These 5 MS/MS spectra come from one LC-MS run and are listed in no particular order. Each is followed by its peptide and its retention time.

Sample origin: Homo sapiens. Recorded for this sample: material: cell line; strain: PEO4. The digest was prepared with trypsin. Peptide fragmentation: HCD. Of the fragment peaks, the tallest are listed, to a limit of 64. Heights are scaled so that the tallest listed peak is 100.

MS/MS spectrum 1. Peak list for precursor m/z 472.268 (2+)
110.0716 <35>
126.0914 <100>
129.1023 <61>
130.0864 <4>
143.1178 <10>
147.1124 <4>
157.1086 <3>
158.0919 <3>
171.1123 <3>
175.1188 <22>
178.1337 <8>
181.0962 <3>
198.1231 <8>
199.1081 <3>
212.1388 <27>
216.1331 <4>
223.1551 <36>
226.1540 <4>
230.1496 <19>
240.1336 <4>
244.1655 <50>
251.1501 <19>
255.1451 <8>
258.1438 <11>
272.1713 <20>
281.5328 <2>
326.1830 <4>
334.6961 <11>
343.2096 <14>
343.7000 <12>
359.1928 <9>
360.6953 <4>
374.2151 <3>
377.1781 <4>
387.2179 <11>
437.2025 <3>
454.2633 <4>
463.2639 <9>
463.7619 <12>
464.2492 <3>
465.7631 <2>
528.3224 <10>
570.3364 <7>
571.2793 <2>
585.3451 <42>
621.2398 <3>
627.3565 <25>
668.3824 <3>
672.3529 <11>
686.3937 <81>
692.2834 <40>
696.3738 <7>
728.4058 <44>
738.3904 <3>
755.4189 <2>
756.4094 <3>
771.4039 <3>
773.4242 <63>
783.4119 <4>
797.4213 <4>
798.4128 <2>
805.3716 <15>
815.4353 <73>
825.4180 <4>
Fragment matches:
m/z 175.1188: y1
m/z 272.1713: y2
m/z 343.2096: y3
m/z 528.3224: y5
m/z 585.3451: y6
m/z 686.3937: y7
m/z 343.7000: y7^2
m/z 773.4242: y8
m/z 387.2179: y8^2
m/z 171.1123: b1
m/z 258.1438: b2
m/z 359.1928: b3
m/z 157.1086: y1-H2O
m/z 158.0919: y1-NH3
m/z 255.1451: y2-NH3
m/z 326.1830: y3-NH3
m/z 668.3824: y7-H2O
m/z 334.6961: y7-H2O^2
m/z 755.4189: y8-H2O
m/z 240.1336: b2-H2O
m/z 143.1178: a1
m/z 230.1496: a2
m/z 463.2639: prec-H2O^2
Match: [Acetyl]-KSTGGKAPR
Reliability: high
Alternative assignments: none found
Recorded at 20.5 min

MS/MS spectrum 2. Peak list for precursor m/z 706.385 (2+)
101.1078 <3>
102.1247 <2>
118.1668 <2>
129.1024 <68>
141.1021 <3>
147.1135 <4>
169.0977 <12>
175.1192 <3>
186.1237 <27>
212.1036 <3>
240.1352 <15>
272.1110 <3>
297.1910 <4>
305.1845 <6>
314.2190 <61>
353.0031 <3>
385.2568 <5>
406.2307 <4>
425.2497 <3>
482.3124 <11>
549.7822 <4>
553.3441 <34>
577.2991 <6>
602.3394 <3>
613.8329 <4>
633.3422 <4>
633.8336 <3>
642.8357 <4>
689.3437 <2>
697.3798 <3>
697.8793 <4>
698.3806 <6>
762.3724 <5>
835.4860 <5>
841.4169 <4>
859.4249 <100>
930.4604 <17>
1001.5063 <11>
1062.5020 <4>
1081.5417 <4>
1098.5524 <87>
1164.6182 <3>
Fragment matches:
m/z 147.1135: y1
m/z 305.1845: y3
m/z 406.2307: y4
m/z 577.2991: y6
m/z 762.3724: y9
m/z 859.4249: y10
m/z 930.4604: y11
m/z 1001.5063: y12
m/z 1098.5524: y13
m/z 549.7822: y13^2
m/z 613.8329: y14^2
m/z 186.1237: b2
m/z 314.2190: b3
m/z 482.3124: b5
m/z 553.3441: b6
m/z 835.4860: b10
m/z 1164.6182: b14
m/z 633.3422: b15^2
m/z 129.1024: y1-H2O
m/z 841.4169: y10-H2O
m/z 1081.5417: y13-NH3
m/z 633.8336: y15-NH3^2
m/z 169.0977: b2-NH3
m/z 297.1910: b3-NH3
m/z 101.1078: a1
m/z 697.3798: prec-H2O^2
m/z 697.8793: prec-NH3^2
m/z 212.1036: PGG internal
m/z 240.1352: PAA internal
m/z 698.3806: prec-NH3^2 isotope
Match: KGKPAAPGGAGNTGTK
Reliability: high
Alternative assignments: none found
Recorded at 22.0 min

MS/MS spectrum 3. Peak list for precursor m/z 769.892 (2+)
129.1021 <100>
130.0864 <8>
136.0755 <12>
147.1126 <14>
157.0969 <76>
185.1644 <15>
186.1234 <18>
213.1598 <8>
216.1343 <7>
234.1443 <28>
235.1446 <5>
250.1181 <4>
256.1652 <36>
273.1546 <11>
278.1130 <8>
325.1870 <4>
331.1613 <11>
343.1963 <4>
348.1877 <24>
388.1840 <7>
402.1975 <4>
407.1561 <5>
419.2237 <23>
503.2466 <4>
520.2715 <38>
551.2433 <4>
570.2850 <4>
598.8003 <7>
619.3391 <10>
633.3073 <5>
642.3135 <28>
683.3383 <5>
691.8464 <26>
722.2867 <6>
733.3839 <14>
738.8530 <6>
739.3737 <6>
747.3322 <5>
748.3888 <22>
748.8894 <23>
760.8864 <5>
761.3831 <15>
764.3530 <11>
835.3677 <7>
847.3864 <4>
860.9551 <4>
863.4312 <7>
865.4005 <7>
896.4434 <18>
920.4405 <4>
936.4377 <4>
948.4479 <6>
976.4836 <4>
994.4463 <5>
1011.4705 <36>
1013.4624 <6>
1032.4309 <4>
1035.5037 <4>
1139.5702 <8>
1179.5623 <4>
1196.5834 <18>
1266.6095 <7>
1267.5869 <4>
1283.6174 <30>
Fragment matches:
m/z 147.1126: y1
m/z 234.1443: y2
m/z 348.1877: y3
m/z 419.2237: y4
m/z 520.2715: y5
m/z 619.3391: y6
m/z 733.3839: y7
m/z 896.4434: y8
m/z 1011.4705: y9
m/z 1139.5702: y10
m/z 570.2850: y10^2
m/z 1196.5834: y11
m/z 598.8003: y11^2
m/z 1283.6174: y12
m/z 642.3135: y12^2
m/z 691.8464: y13^2
m/z 157.0969: b1
m/z 256.1652: b2
m/z 343.1963: b3
m/z 920.4405: b8
m/z 130.0864: y1-NH3
m/z 216.1343: y2-H2O
m/z 331.1613: y3-NH3
m/z 402.1975: y4-NH3
m/z 503.2466: y5-NH3
m/z 994.4463: y9-NH3
m/z 1179.5623: y11-NH3
m/z 633.3073: y12-H2O^2
m/z 683.3383: y13-NH3^2
m/z 325.1870: b3-H2O
m/z 129.1021: a1
m/z 760.8864: prec-H2O^2
m/z 761.3831: prec-NH3^2
m/z 186.1234: GK internal
m/z 250.1181: YN-CO internal
m/z 273.1546: SGK internal
m/z 278.1130: YN internal
m/z 388.1840: SGKD internal
m/z 136.0755: imm. Y
Match: [Carbamyl]-IVSGKDYNVTANSK
Reliability: high
Alternative assignments: none found
Recorded at 121.4 min

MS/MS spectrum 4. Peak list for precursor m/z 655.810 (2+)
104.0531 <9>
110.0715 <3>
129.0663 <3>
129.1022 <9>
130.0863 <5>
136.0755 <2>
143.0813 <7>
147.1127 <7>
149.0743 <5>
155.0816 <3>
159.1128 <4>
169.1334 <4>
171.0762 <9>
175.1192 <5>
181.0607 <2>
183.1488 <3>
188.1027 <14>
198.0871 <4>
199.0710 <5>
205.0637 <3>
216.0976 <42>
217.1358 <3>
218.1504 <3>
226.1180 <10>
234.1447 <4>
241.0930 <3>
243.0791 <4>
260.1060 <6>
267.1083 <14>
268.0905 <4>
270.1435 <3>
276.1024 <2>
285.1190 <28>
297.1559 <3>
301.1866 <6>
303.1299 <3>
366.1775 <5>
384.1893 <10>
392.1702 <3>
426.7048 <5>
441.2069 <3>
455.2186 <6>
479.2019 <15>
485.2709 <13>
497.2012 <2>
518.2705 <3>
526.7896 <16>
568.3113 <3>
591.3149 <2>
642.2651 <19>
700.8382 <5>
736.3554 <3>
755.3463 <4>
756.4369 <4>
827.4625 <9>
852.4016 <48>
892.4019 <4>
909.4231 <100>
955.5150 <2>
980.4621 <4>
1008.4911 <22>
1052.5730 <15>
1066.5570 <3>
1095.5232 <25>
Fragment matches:
m/z 175.1192: y1
m/z 392.1702: y3
m/z 479.2019: y4
m/z 642.2651: y5
m/z 755.3463: y6
m/z 852.4016: y7
m/z 426.7048: y7^2
m/z 909.4231: y8
m/z 455.2186: y8^2
m/z 1008.4911: y9
m/z 1095.5232: y10
m/z 216.0976: b2
m/z 303.1299: b3
m/z 892.4019: y8-NH3
m/z 198.0871: b2-H2O
m/z 199.0710: b2-NH3
m/z 285.1190: b3-H2O
m/z 384.1893: b4-H2O
m/z 441.2069: b5-H2O
m/z 188.1027: a2
m/z 155.0816: GP internal
m/z 136.0755: imm. Y
Match: NTSVGPLYSGC[Carbamidomethyl]R
Reliability: high
Alternative assignments: none found
Recorded at 106.8 min

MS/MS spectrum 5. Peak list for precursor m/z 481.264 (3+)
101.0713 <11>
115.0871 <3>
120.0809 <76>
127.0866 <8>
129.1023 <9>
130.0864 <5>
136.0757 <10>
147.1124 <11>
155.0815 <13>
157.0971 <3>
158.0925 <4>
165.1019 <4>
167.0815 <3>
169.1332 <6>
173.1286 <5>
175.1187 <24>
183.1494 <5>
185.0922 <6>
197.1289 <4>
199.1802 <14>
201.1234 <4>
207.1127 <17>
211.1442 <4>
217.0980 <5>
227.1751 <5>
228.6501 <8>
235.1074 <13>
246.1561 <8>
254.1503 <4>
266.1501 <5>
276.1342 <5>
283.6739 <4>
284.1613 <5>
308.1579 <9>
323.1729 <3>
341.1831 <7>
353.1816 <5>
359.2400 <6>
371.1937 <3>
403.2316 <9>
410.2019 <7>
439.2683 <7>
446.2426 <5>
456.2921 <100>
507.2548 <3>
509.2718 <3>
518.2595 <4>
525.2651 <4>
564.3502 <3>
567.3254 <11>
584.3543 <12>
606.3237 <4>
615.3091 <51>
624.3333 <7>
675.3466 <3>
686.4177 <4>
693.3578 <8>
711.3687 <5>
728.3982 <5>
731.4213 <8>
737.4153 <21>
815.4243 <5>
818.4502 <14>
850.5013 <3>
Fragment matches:
m/z 175.1187: y1
m/z 246.1561: y2
m/z 359.2400: y3
m/z 456.2921: y4
m/z 228.6501: y4^2
m/z 584.3543: y5
m/z 731.4213: y6
m/z 818.4502: y7
m/z 155.0815: b2
m/z 254.1503: b3
m/z 341.1831: b4
m/z 525.2651: b6
m/z 624.3333: b7
m/z 711.3687: b8
m/z 158.0925: y1-NH3
m/z 439.2683: y4-NH3
m/z 567.3254: y5-NH3
m/z 323.1729: b4-H2O
m/z 507.2548: b6-H2O
m/z 606.3237: b7-H2O
m/z 693.3578: b8-H2O
m/z 127.0866: a2
m/z 157.0971: SP-CO internal
m/z 167.0815: SP-H2O internal
m/z 169.1332: PV-CO internal
m/z 183.1494: PL-CO internal
m/z 185.0922: SP internal
m/z 197.1289: PV internal
m/z 207.1127: SF-CO internal
m/z 211.1442: PL internal
m/z 217.0980: SF-H2O internal
m/z 235.1074: SF internal
m/z 266.1501: PVS-H2O internal
m/z 276.1342: FQ internal
m/z 284.1613: PVS internal
m/z 371.1937: VSPS internal
m/z 518.2595: PSVSF internal
m/z 101.0713: imm. Q
m/z 120.0809: imm. F
Match: GPVSPSVSFQPLAR
Reliability: high
Alternative assignments: none found
Recorded at 182.2 min